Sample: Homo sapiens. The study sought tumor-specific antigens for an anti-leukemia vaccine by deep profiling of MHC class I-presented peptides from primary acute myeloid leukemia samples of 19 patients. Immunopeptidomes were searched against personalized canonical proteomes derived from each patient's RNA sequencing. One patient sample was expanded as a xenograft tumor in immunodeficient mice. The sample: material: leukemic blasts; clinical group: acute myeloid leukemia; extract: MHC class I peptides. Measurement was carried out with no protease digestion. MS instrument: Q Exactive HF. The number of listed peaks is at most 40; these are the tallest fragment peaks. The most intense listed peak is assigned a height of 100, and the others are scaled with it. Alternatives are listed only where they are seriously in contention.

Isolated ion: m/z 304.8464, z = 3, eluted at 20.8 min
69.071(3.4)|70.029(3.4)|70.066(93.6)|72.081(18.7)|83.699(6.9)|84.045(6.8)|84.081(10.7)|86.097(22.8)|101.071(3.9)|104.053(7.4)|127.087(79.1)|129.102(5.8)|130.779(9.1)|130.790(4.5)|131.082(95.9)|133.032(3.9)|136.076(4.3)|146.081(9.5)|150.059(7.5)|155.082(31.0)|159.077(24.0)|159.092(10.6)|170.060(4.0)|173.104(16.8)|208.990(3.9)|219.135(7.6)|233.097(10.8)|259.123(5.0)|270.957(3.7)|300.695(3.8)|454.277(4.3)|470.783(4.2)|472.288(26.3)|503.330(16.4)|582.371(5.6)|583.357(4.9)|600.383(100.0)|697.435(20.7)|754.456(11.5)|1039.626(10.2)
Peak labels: 503.330 (y4), 600.383 (y5 +P), 300.695 (y5++), 697.435 (y6 +P), 754.456 (y7 +G), 159.077 (b2 +SA), 129.102 (y1-H2O), 582.371 (y5-H2O), 583.357 (y5-NH3), 131.082 (a2), 127.087 (int(GP-CO)), 155.082 (int(GP)), 454.277 (int(PSLR)), 70.066 (imm(P)), 84.081 (imm(K-NH3)), 86.097 (imm(L/I))
First choice: SAGPPSLRK
Assignment confidence: 99%
Mass error: -1.6 ppm
Share of listed intensity explained: 73%
Cleavages seen: 4 of 8
Source protein: Zinc finger MYM-type protein 4 (ZMYM4, Q5VZL5)
Position in protein: 872-880
Species: Homo sapiens